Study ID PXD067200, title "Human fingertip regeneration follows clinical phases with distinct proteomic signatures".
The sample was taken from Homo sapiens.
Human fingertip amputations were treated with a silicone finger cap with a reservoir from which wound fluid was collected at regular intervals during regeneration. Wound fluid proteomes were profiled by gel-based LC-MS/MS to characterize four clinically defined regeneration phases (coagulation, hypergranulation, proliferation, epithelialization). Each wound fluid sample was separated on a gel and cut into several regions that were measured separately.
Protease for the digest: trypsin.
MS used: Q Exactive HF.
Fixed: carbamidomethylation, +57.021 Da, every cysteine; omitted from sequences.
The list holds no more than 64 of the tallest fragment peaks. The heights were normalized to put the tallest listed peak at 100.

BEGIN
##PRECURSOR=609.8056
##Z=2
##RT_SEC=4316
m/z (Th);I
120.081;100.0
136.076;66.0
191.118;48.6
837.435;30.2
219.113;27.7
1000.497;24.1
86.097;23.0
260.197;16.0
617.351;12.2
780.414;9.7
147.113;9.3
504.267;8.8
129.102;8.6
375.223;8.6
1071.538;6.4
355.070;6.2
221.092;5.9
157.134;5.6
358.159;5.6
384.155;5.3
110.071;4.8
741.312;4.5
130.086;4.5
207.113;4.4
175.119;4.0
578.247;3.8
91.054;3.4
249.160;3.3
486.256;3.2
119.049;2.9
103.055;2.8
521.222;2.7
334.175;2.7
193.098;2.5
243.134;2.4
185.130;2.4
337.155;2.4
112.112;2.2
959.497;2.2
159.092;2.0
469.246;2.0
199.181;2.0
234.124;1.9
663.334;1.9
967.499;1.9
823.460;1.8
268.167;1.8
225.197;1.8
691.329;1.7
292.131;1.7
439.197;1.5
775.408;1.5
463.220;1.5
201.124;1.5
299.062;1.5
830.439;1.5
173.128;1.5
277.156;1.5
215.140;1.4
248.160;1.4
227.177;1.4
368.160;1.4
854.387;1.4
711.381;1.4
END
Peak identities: 147.113 y1 +K, 260.197 y2 +L, 375.223 y3 +D, 504.267 y4 +E, 617.351 y5 +I, 780.414 y6 +Y, 837.435 y7 +G, 1000.497 y8 +Y, 1071.538 y9 +A, 219.113 b2 +FA, 439.197 b4 +YG, 129.102 y1-18, 130.086 y1-17, 486.256 y4-18, 191.118 a2, 193.098 YG-28 internal, 215.140 IE-28 internal, 221.092 YG internal, 243.134 IE internal, 249.160 YI-28 internal, 277.156 YI internal, 292.131 AYG internal, 334.175 GYI internal, 358.159 IED internal, 384.155 YGY internal, 463.220 GYIE internal, 521.222 YIED internal, 86.097 immonium L/I, 120.081 immonium F, 136.076 immonium Y
Best hit: FAYGYIEDLK (prob. 0.99)
Mods: none | Chemical formula: C59H83N11O17 | Theoretical neutral mass: 1217.5968 Da | Precursor error: -0.2 ppm | Matched intensity: 84% | Bond coverage: 9 of 9 | Protein match: Leukocyte elastase inhibitor (SERPINB1, P30740) | Location: 204-213 | Taxon: Homo sapiens | Observed mass: 1217.597 Da | Order taken from the database: none